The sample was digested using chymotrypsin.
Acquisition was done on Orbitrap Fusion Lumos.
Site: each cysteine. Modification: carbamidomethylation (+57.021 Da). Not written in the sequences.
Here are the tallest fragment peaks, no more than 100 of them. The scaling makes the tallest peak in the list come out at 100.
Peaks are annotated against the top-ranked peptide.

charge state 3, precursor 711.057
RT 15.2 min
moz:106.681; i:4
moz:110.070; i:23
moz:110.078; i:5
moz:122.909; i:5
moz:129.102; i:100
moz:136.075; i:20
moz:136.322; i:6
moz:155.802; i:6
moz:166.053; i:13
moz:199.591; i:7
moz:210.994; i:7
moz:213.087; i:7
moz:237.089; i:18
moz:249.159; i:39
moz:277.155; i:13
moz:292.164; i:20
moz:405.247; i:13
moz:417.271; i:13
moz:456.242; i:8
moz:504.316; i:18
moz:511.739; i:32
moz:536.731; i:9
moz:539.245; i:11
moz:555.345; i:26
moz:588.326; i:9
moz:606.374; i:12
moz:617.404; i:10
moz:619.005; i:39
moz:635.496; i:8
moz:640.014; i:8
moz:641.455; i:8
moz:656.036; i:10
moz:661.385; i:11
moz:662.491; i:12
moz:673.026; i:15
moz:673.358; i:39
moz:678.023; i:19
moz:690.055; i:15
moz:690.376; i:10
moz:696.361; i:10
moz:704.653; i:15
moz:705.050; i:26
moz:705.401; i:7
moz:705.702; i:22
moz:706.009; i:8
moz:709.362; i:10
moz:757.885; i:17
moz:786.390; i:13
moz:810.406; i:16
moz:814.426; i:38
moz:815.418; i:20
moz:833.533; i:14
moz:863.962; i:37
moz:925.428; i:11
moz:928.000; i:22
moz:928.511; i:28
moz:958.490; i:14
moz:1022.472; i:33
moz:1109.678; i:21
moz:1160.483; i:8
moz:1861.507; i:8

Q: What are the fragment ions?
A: 110.070 (imm(H)), 136.075 (imm(Y)), 166.053 (y(1)), 213.087 (PD internal), 237.089 (y(2)), 249.159 (a(2)), 277.155 (b(2)), 292.164 (YK internal), 405.247 (b(3)), 504.316 (b(4)), 511.739 (y(10)++), 539.245 (y(5)), 555.345 (b(9)++), 617.404 (b(5)), 619.005 (y(17)+++), 661.385 (b(11)++), 673.358 (y(18)+++), 705.050 (precursor-H2O+++), 709.362 (y(7)), 757.885 (y(14)++), 810.406 (y(8)), 814.426 (y(15)++), 863.962 (y(16)++), 925.428 (y(9)), 928.000 (y(17)++), 1022.472 (y(10)), 1109.678 (b(9))

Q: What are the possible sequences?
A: IYKVLKQVHPDTGISSKAM[Oxidation] - 0.99